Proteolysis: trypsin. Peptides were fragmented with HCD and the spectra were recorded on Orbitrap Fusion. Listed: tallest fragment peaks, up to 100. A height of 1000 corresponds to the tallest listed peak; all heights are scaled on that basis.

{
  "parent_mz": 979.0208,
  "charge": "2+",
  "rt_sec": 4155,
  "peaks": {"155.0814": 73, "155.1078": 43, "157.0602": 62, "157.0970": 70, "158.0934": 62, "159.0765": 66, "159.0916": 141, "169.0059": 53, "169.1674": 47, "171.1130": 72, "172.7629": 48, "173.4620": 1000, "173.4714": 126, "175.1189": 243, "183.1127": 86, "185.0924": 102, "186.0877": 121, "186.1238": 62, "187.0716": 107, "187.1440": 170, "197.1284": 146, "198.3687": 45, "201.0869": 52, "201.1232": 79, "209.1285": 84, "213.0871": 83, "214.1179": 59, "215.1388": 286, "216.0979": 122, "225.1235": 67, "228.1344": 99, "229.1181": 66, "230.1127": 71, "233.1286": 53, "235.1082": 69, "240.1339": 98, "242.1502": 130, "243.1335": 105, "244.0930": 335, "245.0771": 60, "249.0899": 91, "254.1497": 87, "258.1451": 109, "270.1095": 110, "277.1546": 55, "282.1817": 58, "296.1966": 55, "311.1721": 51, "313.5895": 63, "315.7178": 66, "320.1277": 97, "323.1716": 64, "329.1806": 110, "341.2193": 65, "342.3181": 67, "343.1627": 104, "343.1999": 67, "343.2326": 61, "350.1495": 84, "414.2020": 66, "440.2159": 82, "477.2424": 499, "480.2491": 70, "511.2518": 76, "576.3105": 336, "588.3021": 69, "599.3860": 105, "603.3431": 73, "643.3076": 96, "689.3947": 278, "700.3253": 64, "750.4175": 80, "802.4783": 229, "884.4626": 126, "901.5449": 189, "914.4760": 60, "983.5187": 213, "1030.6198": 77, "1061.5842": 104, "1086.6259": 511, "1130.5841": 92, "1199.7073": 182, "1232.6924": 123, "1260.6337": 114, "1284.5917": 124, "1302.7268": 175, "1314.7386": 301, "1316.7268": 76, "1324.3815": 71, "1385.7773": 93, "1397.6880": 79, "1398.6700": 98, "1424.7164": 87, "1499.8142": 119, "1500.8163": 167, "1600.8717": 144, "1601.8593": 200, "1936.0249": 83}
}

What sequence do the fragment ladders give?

At charge 2+, a precursor m/z of 979.0208 gives a neutral mass of 1956.027 Da.

The y ladder begins at 19.018 (water plus a proton) and is read from the C-terminus:
y1 175.1189: +156.1011 = R
y? 477.2424: +302.1235 = an unread stretch
y? 576.3105: +99.0681 = V
y? 689.3947: +113.0842 = L/I
y? 802.4783: +113.0836 = L/I
y? 901.5449: +99.0666 = V
y? 1086.6259: +185.0810 = possibly A + N, or G + Q (order not shown)
y? 1199.7073: +113.0814 = L/I
y? 1314.7386: +115.0313 = D
y? 1385.7773: +71.0387 = A
y? 1499.8142: +114.0369 = N
y? 1600.8717: +101.0575 = T
Going from the last y ion to the whole peptide (MH+): 356.16 = an unread stretch

b-ion series, N-terminus onward, starting at 1.007 (a proton):
b? 187.0716: +186.0643 = possibly W, or A + D, or E + G (order not shown)
b? 244.0930: +57.0214 = G
b? 643.3076: +399.2146 = an unread stretch

The complement of y 1600.8717 lies 113.08 from b 244.0930: L/I

These steps get as far as [gap 186.0643]GLTNADL[gap 185.0810]VLLV[gap 302.1235]R, leaving the gaps open. I and L are not distinguished.

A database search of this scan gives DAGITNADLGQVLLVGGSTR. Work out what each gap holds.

Gap 186.0643 -> DA (186.064)
Gap 185.0810 -> GQ (185.080)
Gap 302.1235 -> GGST (302.123)
Its calculated mass is 1956.028 Da, and the precursor gives 1956.027.

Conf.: 99%
Fragment ions:
- y1-NH3, 158.0934
- a2, 159.0765
- y1, 175.1189
- b2, 187.0716
- int. VGG, 214.1179
- a3, 216.0979
- int. AGI, 242.1502
- b3, 244.0930
- int. ITN-H2O, 311.1721
- int. ITN, 329.1806
- int. QVL, 341.2193
- int. AGIT, 343.1999
- int. NADL, 414.2020
- b5-H2O, 440.2159
- y5, 477.2424
- y6, 576.3105
- b7, 643.3076
- y7, 689.3947
- y15(2+), 750.4175
- y8, 802.4783
- y9, 901.5449
- y11, 1086.6259
- y12, 1199.7073
- y13, 1314.7386
- y14, 1385.7773
- y15, 1499.8142
- y15 13C, 1500.8163
- y16, 1600.8717